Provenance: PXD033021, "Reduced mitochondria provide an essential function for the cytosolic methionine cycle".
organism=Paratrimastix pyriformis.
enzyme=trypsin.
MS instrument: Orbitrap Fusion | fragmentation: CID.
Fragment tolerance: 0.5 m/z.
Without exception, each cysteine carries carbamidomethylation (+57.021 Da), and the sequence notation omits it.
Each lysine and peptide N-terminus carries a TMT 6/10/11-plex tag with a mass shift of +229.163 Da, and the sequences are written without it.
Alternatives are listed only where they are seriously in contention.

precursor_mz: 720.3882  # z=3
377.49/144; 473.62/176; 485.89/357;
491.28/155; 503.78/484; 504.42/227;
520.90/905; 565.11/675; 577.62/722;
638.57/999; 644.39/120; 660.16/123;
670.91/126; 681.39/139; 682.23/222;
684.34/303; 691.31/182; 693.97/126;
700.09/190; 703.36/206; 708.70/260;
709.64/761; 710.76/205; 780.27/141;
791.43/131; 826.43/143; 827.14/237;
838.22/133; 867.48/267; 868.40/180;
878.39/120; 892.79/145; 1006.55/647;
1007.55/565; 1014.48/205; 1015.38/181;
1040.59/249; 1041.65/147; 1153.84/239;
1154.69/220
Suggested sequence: LLVQ[Deamidated]PGMALPEVPYMDR
Certainty: likely, 75%
Labelled peaks: 503.78 is y8++ | 520.90 is b8++ | 577.62 is b9++ | 681.39 is y5 | 684.34 is b4 | 780.27 is y6 | 1006.55 is y8 | 1040.59 is b8 | 1041.65 is b8 iso1 | 1153.84 is b9 | 1154.69 is b9 iso1